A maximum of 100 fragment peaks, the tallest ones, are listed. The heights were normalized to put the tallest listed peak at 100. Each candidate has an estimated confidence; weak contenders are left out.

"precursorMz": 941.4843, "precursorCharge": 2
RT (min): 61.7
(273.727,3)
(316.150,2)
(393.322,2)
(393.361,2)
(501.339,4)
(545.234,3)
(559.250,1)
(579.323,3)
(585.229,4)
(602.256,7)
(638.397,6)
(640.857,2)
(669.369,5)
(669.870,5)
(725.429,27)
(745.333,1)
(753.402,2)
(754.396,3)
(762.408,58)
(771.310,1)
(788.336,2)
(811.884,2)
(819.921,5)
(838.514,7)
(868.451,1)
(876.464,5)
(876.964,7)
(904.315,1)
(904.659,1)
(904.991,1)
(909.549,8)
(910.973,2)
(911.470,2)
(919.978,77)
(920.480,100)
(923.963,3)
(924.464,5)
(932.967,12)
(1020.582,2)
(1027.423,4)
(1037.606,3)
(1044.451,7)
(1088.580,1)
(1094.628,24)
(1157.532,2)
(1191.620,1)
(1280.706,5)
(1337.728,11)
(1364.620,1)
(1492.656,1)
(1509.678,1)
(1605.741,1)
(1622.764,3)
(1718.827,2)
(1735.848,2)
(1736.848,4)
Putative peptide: (carb)-SLDWGWGQAISHQLLK
Match confidence: 0.45
Precursor neutral mass: 1880.954 Da
Fragment matches:
mz,ion
501.339,y4
638.397,y5 +H
725.429,y6 +S
838.514,y7 +I
909.549,y8 +A
1037.606,y9 +Q
1094.628,y10 +G
1280.706,y11 +W
640.857,y11 2+
1337.728,y12 +G
669.369,y12 2+
762.408,y13 2+ +W
819.921,y14 2+ +D
876.464,y15 2+ +L
545.234,b4
602.256,b5 +G
788.336,b6 +W
1044.451,b9 +GQA
1157.532,b10 +I
1509.678,b13 +SHQ
1622.764,b14 +L
811.884,b14 2+
1735.848,b15 +L
1020.582,y9-NH3
753.402,y13-H2O 2+
1027.423,b9-NH3
1492.656,b13-NH3
1605.741,b14-NH3
1718.827,b15-NH3
932.967,precursor-NH3 2+
669.870,y12 2+ isotope
876.964,y15 2+ isotope
1736.848,b15 isotope

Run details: Sample organism: Mus musculus. Sample conditions: genotype: humanized sickle cell disease (Townes); material: urinary exosomes. Protease for the digest: trypsin. Instrument: LTQ Orbitrap, CID.